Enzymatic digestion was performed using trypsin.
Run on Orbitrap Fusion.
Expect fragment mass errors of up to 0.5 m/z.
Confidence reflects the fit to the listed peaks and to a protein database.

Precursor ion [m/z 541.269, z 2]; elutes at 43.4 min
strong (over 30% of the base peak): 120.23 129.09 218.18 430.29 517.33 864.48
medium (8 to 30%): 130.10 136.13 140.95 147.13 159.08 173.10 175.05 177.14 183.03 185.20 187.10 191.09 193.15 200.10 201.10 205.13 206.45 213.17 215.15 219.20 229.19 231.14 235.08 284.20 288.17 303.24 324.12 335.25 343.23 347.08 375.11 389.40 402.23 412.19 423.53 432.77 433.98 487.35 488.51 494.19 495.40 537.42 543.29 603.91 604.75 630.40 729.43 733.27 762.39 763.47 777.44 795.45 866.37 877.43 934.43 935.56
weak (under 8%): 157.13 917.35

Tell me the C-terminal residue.
Lysine, K.

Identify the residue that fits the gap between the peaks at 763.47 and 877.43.
Taking the difference yields 113.96, in agreement with asparagine (N), residue mass 114.04.

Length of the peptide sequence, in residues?
Residue count: 10.

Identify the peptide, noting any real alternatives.
FGNGYLPDAK
Confidence: 0.99

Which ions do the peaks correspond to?
y1-H2O (129.09); Y immonium (136.13); y1 (147.13); a2 (177.14); b2-H2O (187.10); b2 (205.13); y2 (218.18); y4 (430.29); y5 (543.29); y7 (763.47); b8 (864.48); y8 (877.43); b9-H2O (917.35); y9 (934.43); y9 iso1 (935.56)

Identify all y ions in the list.
y1, y2, y4, y5, y7, y8 and y9.

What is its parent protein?
Trk system potassium uptake protein TrkA (MSMEG_2771, A0QW14), residues 179 to 188.

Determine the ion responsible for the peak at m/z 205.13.
m/z: 205.13 | Ion: b2 | Description: the first 2 residues (FG), charge 1+

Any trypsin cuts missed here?
Missed sites: 0.